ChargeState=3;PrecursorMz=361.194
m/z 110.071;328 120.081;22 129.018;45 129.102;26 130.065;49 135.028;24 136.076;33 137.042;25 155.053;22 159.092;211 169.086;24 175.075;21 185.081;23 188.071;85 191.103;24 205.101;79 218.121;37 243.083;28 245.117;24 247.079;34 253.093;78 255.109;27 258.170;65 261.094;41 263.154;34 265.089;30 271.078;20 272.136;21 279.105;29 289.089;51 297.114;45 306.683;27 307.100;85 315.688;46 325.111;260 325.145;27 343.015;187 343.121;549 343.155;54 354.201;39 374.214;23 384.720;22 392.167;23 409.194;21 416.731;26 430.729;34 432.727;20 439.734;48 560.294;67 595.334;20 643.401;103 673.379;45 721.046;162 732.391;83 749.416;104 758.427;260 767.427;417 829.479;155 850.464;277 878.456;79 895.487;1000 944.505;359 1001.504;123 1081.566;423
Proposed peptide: HDRIARQW
Estimated probability: 0.99
Lower-ranked matches: none in contention
PTMs: none
Calculated mass: 1080.5577 Da
Intensity explained: 29%
Bond coverage: 5 of 7
Source protein: Ubiquitin-conjugating enzyme E2 E3 (UBE2E3, Q969T4)
Location: 194-201
Organism: Homo sapiens
Observed mass: 1080.560 Da
Order not shown by the fragments: A5-R6, Q7-W8
Explained peaks: imm(H) at 110.07, imm(W) at 159.09, b2 at 253.09, y4-NH3(2+) at 272.14, b3-NH3 at 392.17, b3 at 409.19, b7-NH3(2+) at 430.73, y4 at 560.29, y5 at 673.38, b6-NH3 at 732.39, b6 at 749.42, y6 at 829.48, y7 at 944.51, parent at 1081.57

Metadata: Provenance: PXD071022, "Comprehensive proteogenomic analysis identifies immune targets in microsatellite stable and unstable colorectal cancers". Sample from Homo sapiens. No protease was added before measurement. MS used: Orbitrap Ascend.